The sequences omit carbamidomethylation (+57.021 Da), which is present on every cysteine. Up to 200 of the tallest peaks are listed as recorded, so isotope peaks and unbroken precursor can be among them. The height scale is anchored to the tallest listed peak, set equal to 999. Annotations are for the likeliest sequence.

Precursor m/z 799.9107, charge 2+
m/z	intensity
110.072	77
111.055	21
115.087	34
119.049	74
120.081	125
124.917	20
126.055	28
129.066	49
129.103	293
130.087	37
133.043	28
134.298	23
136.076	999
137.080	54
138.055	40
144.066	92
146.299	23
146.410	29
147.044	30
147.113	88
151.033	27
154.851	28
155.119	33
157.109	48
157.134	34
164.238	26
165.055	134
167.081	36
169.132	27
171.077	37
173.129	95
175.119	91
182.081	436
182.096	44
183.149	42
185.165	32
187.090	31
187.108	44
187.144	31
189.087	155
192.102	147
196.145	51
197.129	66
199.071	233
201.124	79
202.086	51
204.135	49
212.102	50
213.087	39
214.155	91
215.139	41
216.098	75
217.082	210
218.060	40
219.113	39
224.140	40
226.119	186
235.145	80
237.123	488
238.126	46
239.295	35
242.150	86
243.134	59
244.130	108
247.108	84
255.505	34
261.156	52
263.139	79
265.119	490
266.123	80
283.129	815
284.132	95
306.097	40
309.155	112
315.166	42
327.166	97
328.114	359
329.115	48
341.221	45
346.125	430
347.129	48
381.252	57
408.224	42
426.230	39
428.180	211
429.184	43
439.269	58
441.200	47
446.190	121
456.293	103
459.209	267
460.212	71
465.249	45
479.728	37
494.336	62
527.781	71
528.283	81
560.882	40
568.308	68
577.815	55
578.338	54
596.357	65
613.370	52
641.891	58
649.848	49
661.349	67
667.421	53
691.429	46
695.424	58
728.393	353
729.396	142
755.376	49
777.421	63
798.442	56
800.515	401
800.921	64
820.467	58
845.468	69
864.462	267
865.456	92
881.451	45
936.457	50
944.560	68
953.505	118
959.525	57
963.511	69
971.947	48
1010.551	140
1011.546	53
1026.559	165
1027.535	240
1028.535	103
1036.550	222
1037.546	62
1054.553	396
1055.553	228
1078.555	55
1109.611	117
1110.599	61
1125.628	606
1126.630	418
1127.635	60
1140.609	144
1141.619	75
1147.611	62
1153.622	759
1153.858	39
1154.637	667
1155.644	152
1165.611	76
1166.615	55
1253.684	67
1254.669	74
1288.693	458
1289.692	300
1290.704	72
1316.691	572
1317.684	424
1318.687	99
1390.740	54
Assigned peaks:
182.08  y1
283.13  y2
446.19  y3
1140.61  y9
1253.68  y10
217.08  b2
346.13  b3
459.21  b4
728.39  b6
953.51  b8
1054.55  b9
527.78  b9^2+
1153.62  b10
1316.69  b11
265.12  y2-H2O
428.18  y3-H2O
199.07  b2-H2O
328.11  b3-H2O
441.20  b4-H2O
1036.55  b9-H2O
568.31  b10-H2O^2+
649.85  b11-H2O^2+
189.09  a2
1026.56  a9
1125.63  a10
1288.69  a11
173.13  int TV-CO
201.12  int TV
215.14  int EL-CO
226.12  int PQ
235.15  int VY-CO
243.13  int EL
263.14  int VY
309.16  int PQT-H2O
327.17  int PQT
136.08  Y immonium
137.08  Y immonium 13C
266.12  y2-H2O 13C
284.13  y2 13C
329.12  b3-H2O 13C
347.13  b3 13C
429.18  y3-H2O 13C
460.21  b4 13C
528.28  b9^2+ 13C
729.40  b6 13C
1037.55  b9-H2O 13C
1055.55  b9 13C
1126.63  a10 13C
1127.64  a10 13C2
1141.62  y9 13C
1289.69  a11 13C
1290.70  a11 13C2
1317.68  b11 13C
1318.69  b11 13C2
Potential peptides:
* DTELIRPQTVYTY [0.99]
PTMs: none
Elemental formula: C72H111N17O24
Theoretical neutral mass: 1597.7988 Da
Error: +5.0 ppm
Bond coverage: 9 of 12
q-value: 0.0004
Peptide ends: one end was not made by the enzyme
Order not shown by the fragments: D1-T2, I5-R6, P7-Q8

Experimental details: Digested with trypsin. Precursor fragmentation: HCD.